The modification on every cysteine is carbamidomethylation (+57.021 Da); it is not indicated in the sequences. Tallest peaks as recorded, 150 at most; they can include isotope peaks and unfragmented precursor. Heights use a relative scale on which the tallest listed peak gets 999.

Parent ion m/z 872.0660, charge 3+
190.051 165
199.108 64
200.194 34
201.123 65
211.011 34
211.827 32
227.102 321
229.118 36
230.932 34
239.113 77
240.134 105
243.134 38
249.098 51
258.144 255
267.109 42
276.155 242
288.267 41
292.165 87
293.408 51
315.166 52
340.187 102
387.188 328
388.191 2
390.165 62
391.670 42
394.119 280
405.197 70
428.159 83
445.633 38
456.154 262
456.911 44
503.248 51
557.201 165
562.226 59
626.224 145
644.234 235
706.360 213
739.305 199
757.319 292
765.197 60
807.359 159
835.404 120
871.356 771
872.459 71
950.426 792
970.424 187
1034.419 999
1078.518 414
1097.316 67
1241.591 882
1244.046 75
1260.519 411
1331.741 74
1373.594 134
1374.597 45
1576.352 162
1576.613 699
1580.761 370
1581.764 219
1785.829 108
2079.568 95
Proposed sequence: [+42.0106]-M[+15.9949]EHTSINYPEIYKDESTIEEK
ID confidence: 99%
Modifications: acetylation on the N-terminus and oxidation on M1; Elemental formula: C113H172N26O43S; Theoretical neutral mass: 2613.1792 Da; Precursor mass error: -1.2 ppm; Share of listed intensity explained: 74%; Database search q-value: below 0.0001; Neutral mass: 2613.176 Da; Stretches of unproven order: E2-H3, N7-Y8, P9-E10, S16-I18, E20-K21
Peak labels: 190.051: b1; 199.108: int. PE-CO; 201.123: int. SI; 227.102: int. PE; 239.113: int. HT; 243.134: int. EI; 249.098: int. EH-H2O; 258.144: y2-H2O; 267.109: int. EH; 276.155: y2; 292.165: int. YK; 315.166: int. SIN; 340.187: int. PEI; 387.188: y3-H2O; 388.191: y3-H2O 13C; 390.165: int. YPE; 405.197: y3; 428.159: a3; 456.154: b3; 503.248: int. YPEI; 557.201: b4; 626.224: b5-H2O; 644.234: b5; 706.360: y6; 739.305: b6-H2O; 757.319: b6; 807.359: b7-CH4SO; 835.404: y7; 950.426: y8; 970.424: b8-CH4SO; 1034.419: b8; 1078.518: y9; 1241.591: y10; 1260.519: b10; 1373.594: b11; 1374.597: b11 13C; 1580.761: y13; 1581.764: y13 13C

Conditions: Origin (species): Schistosoma mansoni. Sample details: material: esophageal fragment of adult worm; time: adult, 45 days after mouse infection. Proteins were cut into peptides with trypsin. The experiment used Q Exactive HF as its mass spectrometer.